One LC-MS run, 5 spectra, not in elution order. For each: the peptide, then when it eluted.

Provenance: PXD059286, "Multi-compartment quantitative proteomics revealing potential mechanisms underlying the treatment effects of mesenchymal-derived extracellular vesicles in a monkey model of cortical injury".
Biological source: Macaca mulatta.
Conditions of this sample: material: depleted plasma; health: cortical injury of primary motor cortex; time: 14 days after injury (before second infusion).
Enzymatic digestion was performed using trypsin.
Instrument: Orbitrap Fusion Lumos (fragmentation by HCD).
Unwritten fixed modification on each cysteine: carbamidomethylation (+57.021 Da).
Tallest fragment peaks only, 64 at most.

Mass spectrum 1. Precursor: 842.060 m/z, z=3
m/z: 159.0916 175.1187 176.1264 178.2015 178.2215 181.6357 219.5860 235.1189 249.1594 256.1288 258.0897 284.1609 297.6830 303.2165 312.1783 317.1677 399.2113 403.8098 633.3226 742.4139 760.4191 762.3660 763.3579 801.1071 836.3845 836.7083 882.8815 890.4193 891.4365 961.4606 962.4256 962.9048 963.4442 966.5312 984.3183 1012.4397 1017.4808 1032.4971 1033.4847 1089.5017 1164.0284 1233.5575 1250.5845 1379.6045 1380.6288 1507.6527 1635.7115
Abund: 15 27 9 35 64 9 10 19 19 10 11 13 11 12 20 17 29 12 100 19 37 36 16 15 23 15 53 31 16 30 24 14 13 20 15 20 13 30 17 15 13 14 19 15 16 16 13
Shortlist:
1. KATTVTGTPCQEW[Dioxidation]AAQEPHSHR | strong
Ions assigned:
imm. W 159.0916
y1 175.1187
PH internal 235.1189
GTP internal 256.1288
PC internal 258.0897
b3-NH3 284.1609
y2 312.1783
y5++ 317.1677
y3 399.2113
y5 633.3226
b8-H2O 742.4139
b8 760.4191
y6 762.3660
precursor-NH3+++ 836.3845
y14++ 882.8815
y7 890.4193
y8 961.4606
y17++ 1012.4397
y9 1032.4971
y10-NH3 1233.5575
y10 1250.5845
y11 1379.6045
y12 1507.6527
RT (min): 28.8

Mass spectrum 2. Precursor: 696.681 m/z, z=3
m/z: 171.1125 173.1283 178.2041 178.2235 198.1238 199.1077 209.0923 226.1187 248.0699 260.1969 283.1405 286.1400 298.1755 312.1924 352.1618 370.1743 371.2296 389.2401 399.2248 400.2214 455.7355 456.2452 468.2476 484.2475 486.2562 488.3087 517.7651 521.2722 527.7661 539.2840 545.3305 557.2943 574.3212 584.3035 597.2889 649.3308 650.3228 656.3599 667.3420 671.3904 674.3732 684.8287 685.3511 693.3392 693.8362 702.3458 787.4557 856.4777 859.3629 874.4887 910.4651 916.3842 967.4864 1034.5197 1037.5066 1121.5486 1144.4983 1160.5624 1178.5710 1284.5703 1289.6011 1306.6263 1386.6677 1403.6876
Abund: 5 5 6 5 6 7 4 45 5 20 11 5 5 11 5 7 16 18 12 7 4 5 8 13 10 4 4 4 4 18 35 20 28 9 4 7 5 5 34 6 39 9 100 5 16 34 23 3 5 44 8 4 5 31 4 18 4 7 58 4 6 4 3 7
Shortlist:
1. TPLSSAQPQGSCSLEGVEIK | very strong
Ions assigned:
a2 171.1125
QP-CO internal 198.1238
b2 199.1077
QP internal 226.1187
SC internal 248.0699
y2 260.1969
PQG internal 283.1405
EGV internal 286.1400
PLS internal 298.1755
b3 312.1924
PQGS internal 370.1743
y3-H2O 371.2296
y3 389.2401
b4 399.2248
PLSSA internal 456.2452
b5-H2O 468.2476
b5 486.2562
y4 488.3087
y9++ 517.7651
b6-H2O 539.2840
y5 545.3305
b6 557.2943
PLSSAQ internal 584.3035
y6-H2O 656.3599
b7-H2O 667.3420
y6 674.3732
b7 685.3511
y13-H2O++ 693.3392
y13-NH3++ 693.8362
y13++ 702.3458
y7 787.4557
y8-H2O 856.4777
y8 874.4887
b9 910.4651
b10 967.4864
y9 1034.5197
y10 1121.5486
y11-H2O 1160.5624
y11 1178.5710
y12-NH3 1289.6011
y12 1306.6263
y13-NH3 1386.6677
y13 1403.6876
RT (min): 73.5

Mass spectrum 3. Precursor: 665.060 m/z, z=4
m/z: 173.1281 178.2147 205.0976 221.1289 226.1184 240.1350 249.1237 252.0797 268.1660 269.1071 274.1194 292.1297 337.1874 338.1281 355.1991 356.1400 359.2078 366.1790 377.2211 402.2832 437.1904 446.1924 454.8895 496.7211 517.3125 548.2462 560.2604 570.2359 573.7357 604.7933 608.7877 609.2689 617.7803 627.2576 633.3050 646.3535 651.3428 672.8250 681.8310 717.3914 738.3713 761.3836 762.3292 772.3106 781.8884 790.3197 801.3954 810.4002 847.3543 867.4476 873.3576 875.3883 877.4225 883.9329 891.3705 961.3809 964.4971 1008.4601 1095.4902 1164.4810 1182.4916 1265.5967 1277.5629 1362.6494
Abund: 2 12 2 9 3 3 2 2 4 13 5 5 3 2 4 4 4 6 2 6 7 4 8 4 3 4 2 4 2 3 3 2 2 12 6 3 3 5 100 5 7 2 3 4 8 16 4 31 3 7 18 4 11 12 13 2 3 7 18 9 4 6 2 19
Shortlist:
1. MHSVN[Deamidated]GYTFGSLPGLSMCAEDRVK | very strong
Ions assigned:
FG internal 205.0976
TF-CO internal 221.1289
TF internal 249.1237
LPG internal 268.1660
b2 269.1071
FGS-H2O internal 274.1194
FGS internal 292.1297
b3-H2O 338.1281
GSLP internal 355.1991
b3 356.1400
y3 402.2832
b8++ 446.1924
y12+++ 454.8895
y4 517.3125
y9++ 548.2462
b5 570.2359
y10++ 604.7933
b6 627.2576
y11++ 633.3050
y5 646.3535
y12-H2O++ 672.8250
y12++ 681.8310
y6 717.3914
y13++ 738.3713
a7 762.3292
b7-H2O 772.3106
y14++ 781.8884
b7 790.3197
y15-H2O++ 801.3954
y15++ 810.4002
b8-H2O 873.3576
y7 877.4225
y16++ 883.9329
b8 891.3705
y8 1008.4601
y9 1095.4902
b11-H2O 1164.4810
b11 1182.4916
y11 1265.5967
b12-H2O 1277.5629
y12 1362.6494
RT (min): 97.5

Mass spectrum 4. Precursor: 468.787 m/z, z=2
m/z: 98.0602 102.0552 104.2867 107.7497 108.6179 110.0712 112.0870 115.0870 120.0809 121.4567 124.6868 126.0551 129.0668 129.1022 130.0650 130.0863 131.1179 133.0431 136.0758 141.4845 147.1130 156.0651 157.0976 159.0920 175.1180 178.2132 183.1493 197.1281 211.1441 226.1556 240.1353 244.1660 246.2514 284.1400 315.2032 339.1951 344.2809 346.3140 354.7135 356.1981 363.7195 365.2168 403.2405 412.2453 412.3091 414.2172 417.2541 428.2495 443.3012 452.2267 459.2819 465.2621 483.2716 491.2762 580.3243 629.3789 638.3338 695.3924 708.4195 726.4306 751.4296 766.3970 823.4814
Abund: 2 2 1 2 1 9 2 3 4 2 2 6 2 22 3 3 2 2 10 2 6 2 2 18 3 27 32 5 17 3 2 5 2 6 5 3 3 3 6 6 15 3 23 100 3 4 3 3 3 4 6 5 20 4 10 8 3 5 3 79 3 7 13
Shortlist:
1. IPPWKAPK | very strong
Ions assigned:
y1-H2O 129.1022
y1-NH3 130.0863
y1 147.1130
imm. W 159.0920
a2 183.1493
b2 211.1441
y2-H2O 226.1556
y2 244.1660
PW internal 284.1400
y3 315.2032
y6++ 363.7195
y7++ 412.2453
y4 443.3012
PWKA internal 483.2716
PPWKA internal 580.3243
y5 629.3789
y6 726.4306
y7 823.4814
RT (min): 34.6

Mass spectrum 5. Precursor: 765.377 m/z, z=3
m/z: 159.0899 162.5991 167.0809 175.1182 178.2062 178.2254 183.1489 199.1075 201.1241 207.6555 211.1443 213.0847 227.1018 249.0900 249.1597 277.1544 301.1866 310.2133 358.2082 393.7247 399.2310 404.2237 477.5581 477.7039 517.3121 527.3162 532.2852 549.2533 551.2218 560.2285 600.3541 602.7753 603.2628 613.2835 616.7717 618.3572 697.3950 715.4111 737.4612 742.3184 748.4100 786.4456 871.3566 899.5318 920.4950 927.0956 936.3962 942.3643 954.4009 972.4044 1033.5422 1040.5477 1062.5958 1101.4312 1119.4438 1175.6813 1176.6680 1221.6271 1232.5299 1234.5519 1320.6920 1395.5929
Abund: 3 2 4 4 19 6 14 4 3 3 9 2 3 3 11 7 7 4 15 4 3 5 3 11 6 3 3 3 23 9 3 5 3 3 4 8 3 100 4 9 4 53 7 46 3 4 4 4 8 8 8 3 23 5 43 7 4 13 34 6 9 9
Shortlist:
1. LPQGCGEQ[Deamidated]TM[Oxidation]IYLAPTLAASR | strong
Ions assigned:
y1 175.1182
a2 183.1489
PT internal 199.1075
b2 211.1443
TM[Oxidation] internal 249.0900
IY-CO internal 249.1597
IY internal 277.1544
y7++ 358.2082
y8++ 393.7247
y4 404.2237
y5 517.3121
b6 613.2835
y6 618.3572
y7-H2O 697.3950
y7 715.4111
b7 742.3184
y8 786.4456
b8 871.3566
y9 899.5318
b9-H2O 954.4009
b9 972.4044
y10 1062.5958
b10-H2O 1101.4312
b10 1119.4438
y11 1175.6813
b11 1232.5299
b12 1395.5929
RT (min): 100.0